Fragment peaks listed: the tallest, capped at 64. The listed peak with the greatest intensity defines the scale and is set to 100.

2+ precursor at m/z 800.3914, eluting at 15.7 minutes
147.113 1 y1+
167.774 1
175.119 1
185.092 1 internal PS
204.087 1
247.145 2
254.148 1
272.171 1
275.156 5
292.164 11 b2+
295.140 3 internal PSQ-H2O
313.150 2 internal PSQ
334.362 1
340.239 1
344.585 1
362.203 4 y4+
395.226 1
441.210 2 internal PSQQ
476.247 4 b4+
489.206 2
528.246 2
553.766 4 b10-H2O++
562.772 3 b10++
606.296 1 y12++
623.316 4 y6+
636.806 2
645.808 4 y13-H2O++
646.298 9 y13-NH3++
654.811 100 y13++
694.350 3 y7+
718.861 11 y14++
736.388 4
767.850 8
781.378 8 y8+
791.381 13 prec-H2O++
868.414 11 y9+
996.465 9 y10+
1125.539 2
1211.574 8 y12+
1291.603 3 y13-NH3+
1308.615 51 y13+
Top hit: YKPSQQSSAFNSGAK
Conf.: 0.99
PTMs: none
Chemical formula: C69H106N20O24
Mass error: -0.4 ppm
Bonds covered: 12 of 14
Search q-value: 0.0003
Measured neutral mass: 1598.768 Da
Residues whose order the peaks leave open: S12-A14

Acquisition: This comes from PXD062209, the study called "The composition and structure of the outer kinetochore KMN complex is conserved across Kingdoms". Derived from Arabidopsis thaliana. The sample: material: cell suspension culture; extract: GSrhino affinity purification, on-bead digest. The proteins had been digested by trypsin. Measurements were performed with Q Exactive as the instrument.